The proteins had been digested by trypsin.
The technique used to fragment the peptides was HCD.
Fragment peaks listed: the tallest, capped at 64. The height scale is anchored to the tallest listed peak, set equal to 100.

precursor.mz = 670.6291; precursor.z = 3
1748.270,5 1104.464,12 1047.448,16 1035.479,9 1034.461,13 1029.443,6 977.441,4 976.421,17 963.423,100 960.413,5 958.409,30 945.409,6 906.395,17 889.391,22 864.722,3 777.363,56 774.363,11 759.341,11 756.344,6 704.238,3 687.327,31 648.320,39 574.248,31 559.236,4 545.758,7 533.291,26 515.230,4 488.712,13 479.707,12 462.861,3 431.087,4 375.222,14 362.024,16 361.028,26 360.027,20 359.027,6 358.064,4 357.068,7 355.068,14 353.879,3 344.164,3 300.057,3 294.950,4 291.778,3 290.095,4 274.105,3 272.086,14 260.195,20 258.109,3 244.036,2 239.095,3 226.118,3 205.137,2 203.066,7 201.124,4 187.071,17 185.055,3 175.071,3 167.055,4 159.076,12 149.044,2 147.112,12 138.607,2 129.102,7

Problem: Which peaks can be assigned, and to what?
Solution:
| m/z | ion |
|---|---|
| 147.11 | y1 |
| 260.20 | y2 |
| 375.22 | y3 |
| 533.29 | y5 |
| 648.32 | y6 |
| 777.36 | y7 |
| 906.40 | y8 |
| 963.42 | y9 |
| 1034.46 | y10 |
| 574.25 | b5 |
| 687.33 | b6 |
| 344.16 | b6^2+ |
| 774.36 | b7 |
| 889.39 | b8 |
| 976.42 | b9 |
| 488.71 | b9^2+ |
| 1047.45 | b10 |
| 1104.46 | b11 |
| 129.10 | y1-18 |
| 759.34 | y7-18 |
| 945.41 | y9-18 |
| 226.12 | b2-18 |
| 756.34 | b7-18 |
| 958.41 | b9-18 |
| 479.71 | b9-18^2+ |
| 1029.44 | b10-18 |
| 515.23 | b10-18^2+ |
| 159.08 | SA internal |
| 175.07 | DS-28 internal |
| 185.06 | DS-18 internal |
| 187.07 | GE internal |
| 201.12 | LS internal |
| 203.07 | DS internal |
| 258.11 | AGE internal |
| 272.09 | SDS-18 internal |
| 290.10 | SDS internal |

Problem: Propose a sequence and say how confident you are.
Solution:
  KDSNELSDSAGEEDSADLK, 0.99

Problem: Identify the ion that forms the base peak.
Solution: Identity of m/z 963.423: y9 - the last 9 residues (GEEDSADLK), charge 1+.